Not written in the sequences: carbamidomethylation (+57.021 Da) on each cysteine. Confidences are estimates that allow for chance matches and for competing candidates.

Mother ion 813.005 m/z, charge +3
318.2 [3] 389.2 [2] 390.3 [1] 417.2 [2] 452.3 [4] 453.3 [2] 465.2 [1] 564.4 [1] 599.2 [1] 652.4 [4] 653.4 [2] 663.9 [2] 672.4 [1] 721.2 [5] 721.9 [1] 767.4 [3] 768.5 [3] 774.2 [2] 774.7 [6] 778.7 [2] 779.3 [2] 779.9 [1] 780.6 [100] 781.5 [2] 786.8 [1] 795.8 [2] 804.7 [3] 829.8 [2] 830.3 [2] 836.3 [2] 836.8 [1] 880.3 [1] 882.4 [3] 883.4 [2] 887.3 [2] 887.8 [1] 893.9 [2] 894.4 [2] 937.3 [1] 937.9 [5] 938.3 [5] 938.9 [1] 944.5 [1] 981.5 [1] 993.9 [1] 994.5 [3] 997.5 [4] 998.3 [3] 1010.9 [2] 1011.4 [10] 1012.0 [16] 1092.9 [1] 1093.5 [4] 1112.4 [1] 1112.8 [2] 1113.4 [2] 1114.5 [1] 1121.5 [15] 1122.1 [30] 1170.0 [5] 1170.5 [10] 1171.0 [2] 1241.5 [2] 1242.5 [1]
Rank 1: VPGYFTDRMEEDDDDAEFGTK (confidence 0.99)
Elemental formula: C104H149N25O41S
Theoretical neutral mass: 2436.0064 Da
Share of listed intensity explained: 13%
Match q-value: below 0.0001
Identified fragments: 452.3 y4; 652.4 y6; 653.4 y6 isotope; 767.4 y7; 882.4 y8; 937.9 y16^2+; 997.5 y9; 1011.4 y17^2+; 1170.0 y20^2+; 1241.5 y11; 1242.5 y11 isotope

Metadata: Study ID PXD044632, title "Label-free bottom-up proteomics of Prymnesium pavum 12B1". Species sampled: Prymnesium parvum. Conditions of this sample: strain: 12B1; material: lyophilized cell pellet; extract: tryptic peptides (urea/SDS lysate). Proteins were subjected to digestion with trypsin. Instrument = Orbitrap Fusion; fragmentation = CID. Expect fragment mass errors of up to 0.5 m/z.